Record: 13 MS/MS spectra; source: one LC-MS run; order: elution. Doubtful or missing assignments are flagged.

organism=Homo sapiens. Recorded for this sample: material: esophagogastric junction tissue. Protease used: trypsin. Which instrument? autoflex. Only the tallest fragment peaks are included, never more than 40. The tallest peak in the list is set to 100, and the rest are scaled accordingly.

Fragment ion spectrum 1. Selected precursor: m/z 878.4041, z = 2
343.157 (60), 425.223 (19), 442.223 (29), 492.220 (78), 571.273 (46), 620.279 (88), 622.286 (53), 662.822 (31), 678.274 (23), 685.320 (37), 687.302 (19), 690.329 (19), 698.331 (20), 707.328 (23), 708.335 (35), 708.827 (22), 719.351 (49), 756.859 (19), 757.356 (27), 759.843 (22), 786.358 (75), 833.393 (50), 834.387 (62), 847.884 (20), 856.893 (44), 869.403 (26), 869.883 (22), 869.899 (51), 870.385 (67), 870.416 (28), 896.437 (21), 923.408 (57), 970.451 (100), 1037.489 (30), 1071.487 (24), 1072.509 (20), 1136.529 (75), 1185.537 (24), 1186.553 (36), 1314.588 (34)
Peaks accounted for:
492.220  y(5)
620.279  y(7)
719.351  y(8)
833.393  y(9)
970.451  y(10)
1071.487  y(11)
1185.537  y(12)
1314.588  y(13)
707.328  y(14)++
756.859  y(15)++
343.157  b(3)
442.223  b(4)
571.273  b(5)
685.320  b(6)
786.358  b(7)
923.408  b(8)
1136.529  b(10)
698.331  y(14)-H2O++
869.403  precursor-H2O++
869.899  precursor-NH3++
757.356  y(15)++ M+1
Putative peptide: [+57.0215]-GEVVENTHNVGAGGC[+57.0215]AK 75%
Neutral mass: 1754.794 Da

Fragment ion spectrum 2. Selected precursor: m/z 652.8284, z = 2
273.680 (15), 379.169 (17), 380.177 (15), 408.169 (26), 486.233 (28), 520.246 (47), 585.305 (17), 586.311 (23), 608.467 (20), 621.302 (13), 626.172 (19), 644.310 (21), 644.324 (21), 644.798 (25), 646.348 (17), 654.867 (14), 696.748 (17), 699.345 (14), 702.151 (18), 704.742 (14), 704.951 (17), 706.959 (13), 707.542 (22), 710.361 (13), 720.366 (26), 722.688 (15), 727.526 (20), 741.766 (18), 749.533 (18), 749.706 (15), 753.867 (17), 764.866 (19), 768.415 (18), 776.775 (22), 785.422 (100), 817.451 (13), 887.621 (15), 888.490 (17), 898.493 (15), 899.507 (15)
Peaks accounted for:
520.246  y(4)
720.366  y(6)
486.233  b(4)
585.305  b(5)
785.422  b(7)
898.493  b(8)
644.310  precursor-NH3++
Putative peptide: GLEWVSLISWD 40%
Neutral mass: 1303.642 Da

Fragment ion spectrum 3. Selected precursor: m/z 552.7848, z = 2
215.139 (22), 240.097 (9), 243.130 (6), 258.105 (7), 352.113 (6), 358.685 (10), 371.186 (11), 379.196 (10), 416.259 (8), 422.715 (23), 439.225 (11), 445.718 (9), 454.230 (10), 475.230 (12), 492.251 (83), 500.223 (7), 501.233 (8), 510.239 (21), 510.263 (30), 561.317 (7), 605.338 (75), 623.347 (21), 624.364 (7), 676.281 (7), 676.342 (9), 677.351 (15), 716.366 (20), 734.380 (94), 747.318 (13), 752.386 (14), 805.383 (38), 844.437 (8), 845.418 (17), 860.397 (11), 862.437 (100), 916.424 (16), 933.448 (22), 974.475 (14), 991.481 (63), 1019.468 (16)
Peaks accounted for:
492.251  y(4)
605.338  y(5)
734.380  y(6)
862.437  y(7)
991.481  y(8)
243.130  b(2)
371.186  b(3)
500.223  b(4)
475.230  y(4)-NH3
716.366  y(6)-H2O
358.685  y(6)-H2O++
844.437  y(7)-H2O
845.418  y(7)-NH3
422.715  y(7)-H2O++
215.139  a(2)
240.097  internal-EQ-H2O
258.105  internal-EQ
Putative peptide: LEQEIAT[-18.0106]YR 55% / LEQE[-18.0106]IATYR 25%
These differ only in where the modification sits.
Neutral mass: 1103.555 Da

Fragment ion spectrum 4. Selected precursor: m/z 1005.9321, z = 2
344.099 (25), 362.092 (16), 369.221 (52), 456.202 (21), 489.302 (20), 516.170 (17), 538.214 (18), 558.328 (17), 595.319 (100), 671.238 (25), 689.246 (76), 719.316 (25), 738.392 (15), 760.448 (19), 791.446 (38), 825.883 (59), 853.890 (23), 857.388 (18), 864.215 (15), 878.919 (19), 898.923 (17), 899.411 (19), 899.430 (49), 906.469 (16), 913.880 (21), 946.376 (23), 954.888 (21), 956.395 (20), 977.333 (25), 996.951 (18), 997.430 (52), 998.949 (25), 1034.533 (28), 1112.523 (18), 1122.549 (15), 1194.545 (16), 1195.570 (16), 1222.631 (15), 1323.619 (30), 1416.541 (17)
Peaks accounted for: none
Putative peptide: not identified
Neutral mass: 2009.850 Da

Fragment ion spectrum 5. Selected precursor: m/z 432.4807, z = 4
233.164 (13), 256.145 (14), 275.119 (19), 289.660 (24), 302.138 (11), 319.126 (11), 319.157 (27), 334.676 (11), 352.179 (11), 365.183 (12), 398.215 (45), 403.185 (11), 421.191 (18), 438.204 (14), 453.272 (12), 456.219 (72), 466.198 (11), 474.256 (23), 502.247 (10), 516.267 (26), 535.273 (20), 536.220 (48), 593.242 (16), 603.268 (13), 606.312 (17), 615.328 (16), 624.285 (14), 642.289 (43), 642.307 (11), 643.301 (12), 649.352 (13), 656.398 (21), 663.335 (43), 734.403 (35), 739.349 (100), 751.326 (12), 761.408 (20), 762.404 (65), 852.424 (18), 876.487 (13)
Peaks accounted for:
319.157  y(3)
456.219  y(4)
642.307  y(5)
739.349  y(6)
852.424  y(7)
762.404  b(13)++
302.138  y(3)-NH3
438.204  y(4)-H2O
624.285  y(5)-H2O
233.164  a(2)
398.215  internal-FLH
403.185  internal-HHAG
535.273  internal-FLHH
536.220  internal-PWHD
593.242  internal-PWHDG
Putative peptide: IFLHHAGVLPWHDGK 90%
Elemental formula: C83H119N23O18
Share of listed intensity explained: 51%
Bond coverage: 6 of 14
Taxon: Homo sapiens
Neutral mass: 1725.894 Da

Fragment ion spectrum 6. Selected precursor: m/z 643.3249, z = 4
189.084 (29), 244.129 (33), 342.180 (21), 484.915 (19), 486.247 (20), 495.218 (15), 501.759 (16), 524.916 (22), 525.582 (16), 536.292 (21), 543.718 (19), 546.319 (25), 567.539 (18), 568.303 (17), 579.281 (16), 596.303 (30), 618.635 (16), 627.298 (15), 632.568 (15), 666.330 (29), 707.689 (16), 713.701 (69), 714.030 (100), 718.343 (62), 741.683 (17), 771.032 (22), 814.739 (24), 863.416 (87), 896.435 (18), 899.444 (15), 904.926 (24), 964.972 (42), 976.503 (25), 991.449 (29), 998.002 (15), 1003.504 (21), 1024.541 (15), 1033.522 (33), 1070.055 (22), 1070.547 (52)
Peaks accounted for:
546.319  y(5)
899.444  y(15)++
964.972  y(16)++
1070.055  y(18)++
713.701  y(18)+++
596.303  y(20)++++
189.084  b(2)
771.032  b(20)+++
342.180  internal-PLM
495.218  internal-HLDE
714.030  y(18)+++ M+1
Putative peptide: TSN[+0.9840]KPLMIIHHLDEC[+57.0215]PHSQALK 15% / TSNKPLMIIHHLDEC[+57.0215]PHSQALK isolated at M+1 10%
A deamidated peptide is hard to tell from a heavier isotope of the unmodified one.
Neutral mass: 2569.270 Da

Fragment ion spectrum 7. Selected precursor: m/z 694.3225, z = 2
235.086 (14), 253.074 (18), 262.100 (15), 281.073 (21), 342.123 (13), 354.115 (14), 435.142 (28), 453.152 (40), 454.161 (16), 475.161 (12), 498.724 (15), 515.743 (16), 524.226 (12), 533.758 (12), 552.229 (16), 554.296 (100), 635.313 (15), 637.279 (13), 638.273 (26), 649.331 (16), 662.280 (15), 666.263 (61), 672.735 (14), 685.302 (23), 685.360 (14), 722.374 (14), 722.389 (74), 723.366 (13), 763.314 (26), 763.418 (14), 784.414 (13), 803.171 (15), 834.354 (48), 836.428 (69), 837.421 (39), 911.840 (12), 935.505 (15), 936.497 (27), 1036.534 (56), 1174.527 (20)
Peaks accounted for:
554.296  y(4)
722.389  y(6)
836.428  y(7)
935.505  y(8)
1036.534  y(9)
281.073  b(2)
453.152  b(4)
552.229  b(5)
666.263  b(6)
763.314  b(7)
834.354  b(8)
435.142  b(4)-H2O
253.074  a(2)
524.226  a(5)
638.273  a(6)
Putative peptide: C[+39.9949]HATVNPAPFYK 75%
Neutral mass: 1386.630 Da

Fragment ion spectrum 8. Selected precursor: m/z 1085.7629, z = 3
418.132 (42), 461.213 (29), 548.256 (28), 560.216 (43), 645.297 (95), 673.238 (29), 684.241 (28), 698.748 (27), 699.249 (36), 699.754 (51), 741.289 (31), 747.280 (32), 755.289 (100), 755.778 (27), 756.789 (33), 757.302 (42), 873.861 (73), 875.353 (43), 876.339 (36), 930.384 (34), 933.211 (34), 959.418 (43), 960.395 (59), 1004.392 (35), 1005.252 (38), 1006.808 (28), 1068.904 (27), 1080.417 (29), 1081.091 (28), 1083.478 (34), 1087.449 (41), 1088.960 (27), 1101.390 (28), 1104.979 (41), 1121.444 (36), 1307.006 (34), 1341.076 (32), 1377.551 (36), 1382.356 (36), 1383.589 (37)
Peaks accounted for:
461.213  y(4)
548.256  y(5)
645.297  y(6)
959.418  y(9)
560.216  y(10)++
873.861  y(15)++
930.384  y(16)++
698.748  b(11)++
755.289  b(12)++
1004.392  b(16)++
1068.904  b(17)++
699.249  b(11)++ M+1
699.754  b(11)++ M+2
Putative peptide: C[+57.0215]N[+0.9840]VC[+57.0215]EC[+57.0215]HSGYQLPLC[+57.0215]QEC[+57.0215]PGC[+57.0215]PSPC[+57.0215]GK 60% / C[+57.0215]NVC[+57.0215]EC[+57.0215]HSGYQ[+0.9840]LPLC[+57.0215]QEC[+57.0215]PGC[+57.0215]PSPC[+57.0215]GK 15% / C[+57.0215]NVC[+57.0215]EC[+57.0215]HSGYQLPLC[+57.0215]QEC[+57.0215]PGC[+57.0215]PSPC[+57.0215]GK isolated at M+1 10%
Taxon: Homo sapiens
Neutral mass: 3254.267 Da

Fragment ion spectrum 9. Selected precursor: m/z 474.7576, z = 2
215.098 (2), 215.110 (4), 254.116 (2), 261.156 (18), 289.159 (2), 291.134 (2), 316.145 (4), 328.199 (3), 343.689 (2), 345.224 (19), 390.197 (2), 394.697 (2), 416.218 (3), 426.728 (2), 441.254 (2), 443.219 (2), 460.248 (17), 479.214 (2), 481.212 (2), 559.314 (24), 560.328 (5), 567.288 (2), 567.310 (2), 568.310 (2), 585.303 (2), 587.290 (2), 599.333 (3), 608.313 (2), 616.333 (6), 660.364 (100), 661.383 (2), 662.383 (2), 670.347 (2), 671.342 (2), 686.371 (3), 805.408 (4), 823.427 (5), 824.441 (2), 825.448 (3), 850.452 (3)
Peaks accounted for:
345.224  y(3)
460.248  y(4)
559.314  y(5)
660.364  y(6)
823.427  y(7)
289.159  b(2)
390.197  b(3)
215.110  y(2)-NH3
328.199  y(3)-NH3
443.219  y(4)-NH3
805.408  y(7)-H2O
261.156  a(2)
479.214  internal-YTVD
Putative peptide: [+26.0157]-VYTVDLGR 85%
Share of listed intensity explained: 76%
Bond coverage: 5 of 7
Taxon: Homo sapiens
Neutral mass: 947.501 Da

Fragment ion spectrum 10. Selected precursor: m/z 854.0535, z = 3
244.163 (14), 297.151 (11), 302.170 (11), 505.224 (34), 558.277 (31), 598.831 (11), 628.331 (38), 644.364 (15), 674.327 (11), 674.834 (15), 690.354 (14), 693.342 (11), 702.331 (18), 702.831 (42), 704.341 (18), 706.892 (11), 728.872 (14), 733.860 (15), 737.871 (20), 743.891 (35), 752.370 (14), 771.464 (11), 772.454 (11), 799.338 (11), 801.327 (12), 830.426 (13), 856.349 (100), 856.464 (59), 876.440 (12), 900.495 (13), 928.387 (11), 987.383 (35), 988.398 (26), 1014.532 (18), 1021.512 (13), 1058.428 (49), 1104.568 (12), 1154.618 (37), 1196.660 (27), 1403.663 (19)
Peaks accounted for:
505.224  y(4)
799.338  y(6)
856.349  y(7)
987.383  y(8)
1058.428  y(9)
1403.663  b(13)
702.331  b(13)++
Putative peptide: VTYLVHNFEEGGGVAMGMYN[+0.9840]QDK 65% / VTYLVHNFEEGGGVAMGMYNQ[+0.9840]DK 15%
These differ only in where the modification sits.
Taxon: Homo sapiens
Neutral mass: 2559.139 Da

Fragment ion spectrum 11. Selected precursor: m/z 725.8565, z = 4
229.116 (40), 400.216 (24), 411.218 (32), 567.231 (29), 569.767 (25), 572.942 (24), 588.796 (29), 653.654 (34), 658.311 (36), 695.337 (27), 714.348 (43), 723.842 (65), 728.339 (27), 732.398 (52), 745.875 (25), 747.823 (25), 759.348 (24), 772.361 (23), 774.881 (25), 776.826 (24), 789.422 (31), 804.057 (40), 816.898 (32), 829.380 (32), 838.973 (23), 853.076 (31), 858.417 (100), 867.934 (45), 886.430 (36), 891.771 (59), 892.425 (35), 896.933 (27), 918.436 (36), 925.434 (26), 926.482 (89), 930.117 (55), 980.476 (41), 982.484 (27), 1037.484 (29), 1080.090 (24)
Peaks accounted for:
732.398  y(6)
926.482  y(7)
723.842  y(11)++
816.898  y(13)++
653.654  y(17)+++
804.057  y(21)+++
858.417  y(22)+++
229.116  b(2)
925.434  b(8)-NH3
400.216  internal-TQAV
Putative peptide: LDVYLSHNPAGTSVQNMFH[+57.0215]WTQAVK 35%
Neutral mass: 2899.397 Da

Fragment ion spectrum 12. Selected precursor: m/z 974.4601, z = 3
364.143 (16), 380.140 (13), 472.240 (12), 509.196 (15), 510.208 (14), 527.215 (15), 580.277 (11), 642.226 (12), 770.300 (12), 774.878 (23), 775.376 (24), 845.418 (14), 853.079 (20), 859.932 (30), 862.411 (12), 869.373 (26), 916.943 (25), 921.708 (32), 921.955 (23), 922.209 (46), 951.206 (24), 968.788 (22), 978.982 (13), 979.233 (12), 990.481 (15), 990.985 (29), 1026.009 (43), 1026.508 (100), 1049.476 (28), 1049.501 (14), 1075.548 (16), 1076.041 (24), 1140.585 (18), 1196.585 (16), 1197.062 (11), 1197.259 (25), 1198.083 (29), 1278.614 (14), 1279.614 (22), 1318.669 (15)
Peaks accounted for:
774.878  y(13)++
859.932  y(15)++
916.943  y(16)++
990.481  y(17)++
1026.009  y(18)++
1075.548  y(19)++
1197.062  y(21)++
1278.614  y(22)++
527.215  b(4)
770.300  b(6)
869.373  b(7)
580.277  y(10)-NH3++
509.196  b(4)-H2O
775.376  y(13)++ M+1
990.985  y(17)++ M+1
1026.508  y(18)++ M+1
1076.041  y(19)++ M+1
Putative peptide: DFTYDQVAFNGLPQFVQDLHDHGQK isolated at M+2 85%
Elemental formula: C132H187N35O41
Share of listed intensity explained: 49%
Bond coverage: 8 of 24
Taxon: Homo sapiens
Neutral mass: 2920.358 Da (M+2 peak)

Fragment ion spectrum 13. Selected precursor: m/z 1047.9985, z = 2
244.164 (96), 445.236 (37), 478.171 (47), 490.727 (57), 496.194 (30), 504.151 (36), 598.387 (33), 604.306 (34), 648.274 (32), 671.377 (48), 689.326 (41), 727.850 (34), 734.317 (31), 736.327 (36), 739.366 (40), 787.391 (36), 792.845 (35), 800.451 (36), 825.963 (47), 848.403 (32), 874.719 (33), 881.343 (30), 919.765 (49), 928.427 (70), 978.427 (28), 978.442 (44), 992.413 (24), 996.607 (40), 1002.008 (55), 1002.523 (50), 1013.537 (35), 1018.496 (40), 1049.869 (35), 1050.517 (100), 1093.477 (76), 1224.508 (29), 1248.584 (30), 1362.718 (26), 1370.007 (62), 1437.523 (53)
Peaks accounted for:
244.164  y(2)
598.387  y(5)
800.451  y(7)
1002.523  y(9)
1248.584  y(11)
734.317  b(7)
978.442  b(9)
1093.477  b(10)
1224.508  b(11)
Putative peptide: M[+15.9949]FT[-18.0106]AGIDLMDMASDILQPK 20% / M[+15.9949]FTAGID[-18.0106]LMDMASDILQPK 15%
These differ only in where the modification sits.
Neutral mass: 2093.982 Da